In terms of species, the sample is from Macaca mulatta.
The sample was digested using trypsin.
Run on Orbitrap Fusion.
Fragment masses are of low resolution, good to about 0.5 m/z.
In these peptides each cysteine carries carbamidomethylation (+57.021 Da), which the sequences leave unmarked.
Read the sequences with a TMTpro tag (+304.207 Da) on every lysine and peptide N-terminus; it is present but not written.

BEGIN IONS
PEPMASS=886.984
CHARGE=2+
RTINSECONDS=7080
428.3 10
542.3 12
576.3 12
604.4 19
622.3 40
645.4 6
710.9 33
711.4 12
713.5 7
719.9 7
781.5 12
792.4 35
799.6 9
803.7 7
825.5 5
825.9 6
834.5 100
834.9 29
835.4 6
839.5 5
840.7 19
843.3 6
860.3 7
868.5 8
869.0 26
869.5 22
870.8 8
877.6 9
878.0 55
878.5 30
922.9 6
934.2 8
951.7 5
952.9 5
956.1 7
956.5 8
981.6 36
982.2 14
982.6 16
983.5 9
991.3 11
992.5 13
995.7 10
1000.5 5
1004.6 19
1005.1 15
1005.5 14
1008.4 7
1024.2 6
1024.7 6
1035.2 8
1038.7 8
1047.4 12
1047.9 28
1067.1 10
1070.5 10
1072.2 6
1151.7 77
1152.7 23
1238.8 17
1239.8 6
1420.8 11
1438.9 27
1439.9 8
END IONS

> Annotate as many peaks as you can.
y6+ (622.3), y8+ (792.4), y10+ (992.5), b4+ (781.5), b5+ (868.5), b6+ (981.6), b7+ (1038.7), b8+ (1151.7), b9+ (1238.8), b11+ (1438.9), y6-H2O+ (604.4), b11-H2O+ (1420.8), precursor-H2O++ (878.0), b8+ M+1 (1152.7), b9+ M+1 (1239.8), b11+ M+1 (1439.9)

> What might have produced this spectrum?
FSLESLGISSLQTS
Confidence: almost certain

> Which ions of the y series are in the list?
y6, y8 and y10.

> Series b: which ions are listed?
b4, b5, b6, b7, b8, b9 and b11.